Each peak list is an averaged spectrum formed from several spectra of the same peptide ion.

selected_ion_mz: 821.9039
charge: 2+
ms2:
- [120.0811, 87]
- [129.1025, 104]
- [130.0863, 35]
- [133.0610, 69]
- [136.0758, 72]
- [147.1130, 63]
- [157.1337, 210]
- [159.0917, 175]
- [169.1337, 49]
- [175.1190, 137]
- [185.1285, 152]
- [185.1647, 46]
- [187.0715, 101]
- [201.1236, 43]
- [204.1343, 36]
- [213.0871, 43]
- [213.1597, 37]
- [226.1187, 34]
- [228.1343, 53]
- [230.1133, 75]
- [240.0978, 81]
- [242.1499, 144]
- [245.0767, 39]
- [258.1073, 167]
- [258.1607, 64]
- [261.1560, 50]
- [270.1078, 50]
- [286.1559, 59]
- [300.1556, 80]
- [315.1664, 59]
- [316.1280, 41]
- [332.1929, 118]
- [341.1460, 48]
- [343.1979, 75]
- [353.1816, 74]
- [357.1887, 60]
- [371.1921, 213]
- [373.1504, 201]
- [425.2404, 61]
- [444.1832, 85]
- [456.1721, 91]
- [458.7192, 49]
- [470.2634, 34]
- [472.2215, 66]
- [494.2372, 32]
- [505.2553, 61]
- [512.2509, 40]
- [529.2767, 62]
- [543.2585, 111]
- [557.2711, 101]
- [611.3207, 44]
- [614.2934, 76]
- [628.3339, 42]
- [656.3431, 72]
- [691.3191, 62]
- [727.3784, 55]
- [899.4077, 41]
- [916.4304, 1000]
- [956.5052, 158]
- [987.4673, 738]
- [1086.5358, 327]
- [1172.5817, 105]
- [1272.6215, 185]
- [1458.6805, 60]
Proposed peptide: AIGEWVAPQGEQMAR 0.99
Molecular formula: C71H111N21O22S
Intensity explained: 72%
Cleavages seen: 9 of 14
Source protein: Lipopolysaccharide export system permease protein LptG (lptG, P0ADC6)
Protein positions: 119-133
Organism: Escherichia coli
Annotated peaks: 157.1337 a2, 159.0917 imm(W), 175.1190 y1, 185.1285 b2, 187.0715 internal GE, 226.1187 internal PQ, 230.1133 internal EQ-CO, 240.0978 internal EQ-H2O, 242.1499 b3, 258.1073 internal EQ, 258.1607 internal WV-CO, 286.1559 internal WV, 300.1556 internal IGE, 316.1280 internal EW, 343.1979 a4, 353.1816 b4-H2O, 357.1887 internal WVA, 371.1921 b4, 373.1504 internal GEW, 458.7192 y8(2+), 472.2215 internal GEWV, 494.2372 y9(2+), 505.2553 y4, 529.2767 a5, 557.2711 b5, 656.3431 b6, 691.3191 y6, 727.3784 b7, 899.4077 y8-NH3, 916.4304 y8, 987.4673 y9, 1086.5358 y10, 1272.6215 y11, 1458.6805 y13

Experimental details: Origin (species): Escherichia coli. For these spectra the fragmentation method was HCD.